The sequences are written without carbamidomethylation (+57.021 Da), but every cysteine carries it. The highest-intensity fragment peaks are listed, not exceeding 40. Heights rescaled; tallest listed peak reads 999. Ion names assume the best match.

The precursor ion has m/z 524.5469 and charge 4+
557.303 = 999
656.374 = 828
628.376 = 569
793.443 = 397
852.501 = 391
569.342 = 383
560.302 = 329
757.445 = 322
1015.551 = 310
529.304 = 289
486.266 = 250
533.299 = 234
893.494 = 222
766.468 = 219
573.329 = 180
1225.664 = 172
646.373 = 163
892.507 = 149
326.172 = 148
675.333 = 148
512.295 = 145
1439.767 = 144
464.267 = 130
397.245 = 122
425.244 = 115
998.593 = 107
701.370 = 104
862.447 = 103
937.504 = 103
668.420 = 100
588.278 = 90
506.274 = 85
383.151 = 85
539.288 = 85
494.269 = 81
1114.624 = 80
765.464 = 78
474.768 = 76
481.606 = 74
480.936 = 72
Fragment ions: internal-PVE = 326.172; b_4 = 486.266; a_5 = 529.304; b_5-H2O = 539.288; b_5 = 557.303; y_4 = 569.342; a_6 = 628.376; b_6 = 656.374; y_5 = 668.420; internal-PVEVYS = 675.333; y_6 = 765.464; b_8 = 852.501; y_8 = 1015.551; y_9 = 1114.624; b_11-H2O = 1225.664; y_12 = 1439.767
Best match: RLESAVPVEVYSPVFFKK
Certainty: almost certain, 99%
PTMs: none
Elemental formula: C100H155N23O26
Precursor mass error: +3.4 ppm
Backbone bonds with an ion: 9 of 17
Protein: TonB-dependent receptor, plug (Fjoh_0928, A5FLE9)
Observed mass: 2094.158 Da

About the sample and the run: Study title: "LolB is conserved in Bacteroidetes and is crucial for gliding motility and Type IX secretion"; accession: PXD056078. Taxon: Flavobacterium johnsoniae. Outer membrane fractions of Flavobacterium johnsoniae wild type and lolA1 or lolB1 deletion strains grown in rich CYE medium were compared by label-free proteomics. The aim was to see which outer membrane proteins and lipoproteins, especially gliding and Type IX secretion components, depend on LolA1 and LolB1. Enzyme used for proteolysis: trypsin. Measurements were performed with timsTOF Pro as the instrument.